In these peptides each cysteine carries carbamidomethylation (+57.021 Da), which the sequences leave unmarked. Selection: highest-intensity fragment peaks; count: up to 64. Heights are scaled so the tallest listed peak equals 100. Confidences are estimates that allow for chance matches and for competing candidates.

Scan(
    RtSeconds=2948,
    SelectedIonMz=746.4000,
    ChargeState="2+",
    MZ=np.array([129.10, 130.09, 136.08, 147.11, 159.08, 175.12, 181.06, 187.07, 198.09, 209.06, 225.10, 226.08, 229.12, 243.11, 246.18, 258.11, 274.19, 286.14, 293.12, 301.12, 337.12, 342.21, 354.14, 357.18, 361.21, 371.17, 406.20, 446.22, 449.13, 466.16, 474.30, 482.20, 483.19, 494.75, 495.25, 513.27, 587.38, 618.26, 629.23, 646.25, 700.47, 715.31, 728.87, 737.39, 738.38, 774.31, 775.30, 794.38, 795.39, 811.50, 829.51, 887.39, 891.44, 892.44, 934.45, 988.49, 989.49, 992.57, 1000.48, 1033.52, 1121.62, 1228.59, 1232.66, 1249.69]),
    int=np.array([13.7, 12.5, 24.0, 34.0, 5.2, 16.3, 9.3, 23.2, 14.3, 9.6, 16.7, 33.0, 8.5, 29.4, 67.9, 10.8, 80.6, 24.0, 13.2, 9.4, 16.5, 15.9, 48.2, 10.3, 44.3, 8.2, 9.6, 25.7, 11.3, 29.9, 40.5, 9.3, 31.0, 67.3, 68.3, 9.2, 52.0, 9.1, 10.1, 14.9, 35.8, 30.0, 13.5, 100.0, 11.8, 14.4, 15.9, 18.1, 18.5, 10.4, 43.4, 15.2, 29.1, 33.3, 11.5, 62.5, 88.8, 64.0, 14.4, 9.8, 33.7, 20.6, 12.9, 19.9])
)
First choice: QNQEYEILLDVK [very likely]
Modified residues: none | Formula: C66H106N16O23 | Precursor error: +15.9 ppm | Matched intensity: 55% | Neutral mass: 1490.785 Da | Stretches of unproven order: Q1-N2
Peak labels: 147.11 y1 | 246.18 y2 | 361.21 y3 | 474.30 y4 | 587.38 y5 | 700.47 y6 | 829.51 y7 | 992.57 y8 | 1121.62 y9 | 1249.69 y10 | 243.11 b2 | 371.17 b3 | 129.10 y1-H2O | 130.09 y1-NH3 | 811.50 y7-H2O | 1232.66 y10-NH3 | 225.10 b2-H2O | 226.08 b2-NH3 | 354.14 b3-NH3 | 482.20 b4-H2O | 483.19 b4-NH3 | 646.25 b5-NH3 | 774.31 b6-H2O | 775.30 b6-NH3 | 887.39 b7-H2O | 1000.48 b8-H2O | 1228.59 b10-H2O | 737.39 parent-H2O(2+) | 229.12 int(LD) | 258.11 int(QE) | 293.12 int(EY) | 342.21 int(LLD) | 406.20 int(YEI) | 136.08 immonium Y

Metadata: Organism(s): Homo sapiens. These are HCD spectra.